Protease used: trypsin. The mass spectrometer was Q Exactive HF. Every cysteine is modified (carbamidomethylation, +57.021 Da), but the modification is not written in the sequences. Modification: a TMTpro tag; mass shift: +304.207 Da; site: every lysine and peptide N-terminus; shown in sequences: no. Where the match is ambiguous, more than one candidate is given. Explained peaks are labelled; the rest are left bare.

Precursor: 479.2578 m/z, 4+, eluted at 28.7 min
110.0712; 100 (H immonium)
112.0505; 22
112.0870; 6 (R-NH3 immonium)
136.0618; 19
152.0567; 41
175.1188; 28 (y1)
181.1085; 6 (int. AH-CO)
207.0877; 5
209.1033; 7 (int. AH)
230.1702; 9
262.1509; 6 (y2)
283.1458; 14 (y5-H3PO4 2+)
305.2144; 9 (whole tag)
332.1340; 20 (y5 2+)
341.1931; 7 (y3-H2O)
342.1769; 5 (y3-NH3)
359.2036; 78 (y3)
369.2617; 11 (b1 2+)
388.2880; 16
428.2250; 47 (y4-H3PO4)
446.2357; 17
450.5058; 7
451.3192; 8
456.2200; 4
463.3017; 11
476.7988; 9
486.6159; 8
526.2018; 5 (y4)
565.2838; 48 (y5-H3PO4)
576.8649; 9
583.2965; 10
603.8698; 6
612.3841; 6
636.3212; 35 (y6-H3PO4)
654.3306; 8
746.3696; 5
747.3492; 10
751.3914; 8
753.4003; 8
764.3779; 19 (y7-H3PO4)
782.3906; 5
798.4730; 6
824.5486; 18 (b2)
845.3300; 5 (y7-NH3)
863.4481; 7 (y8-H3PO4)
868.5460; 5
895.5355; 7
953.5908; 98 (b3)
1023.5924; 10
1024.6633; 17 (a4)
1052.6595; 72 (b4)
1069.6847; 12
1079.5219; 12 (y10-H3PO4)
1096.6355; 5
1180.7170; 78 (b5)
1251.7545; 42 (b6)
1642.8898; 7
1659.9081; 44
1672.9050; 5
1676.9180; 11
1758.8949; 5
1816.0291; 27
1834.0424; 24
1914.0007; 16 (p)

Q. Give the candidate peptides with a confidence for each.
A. KSEVQAHS[Phospho]PSR
Estimated probability: 99%

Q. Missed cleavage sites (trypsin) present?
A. Uncut after K1; total 1.

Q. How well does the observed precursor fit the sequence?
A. Compared with the calculated m/z (479.2577), the error amounts to +0.2 ppm.

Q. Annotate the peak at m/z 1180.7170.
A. mz=1180.7170; ion=b5; description=the first 5 residues (KSEVQ), charge 1+

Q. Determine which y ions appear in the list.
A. y1, y2, y3, y4 and y5.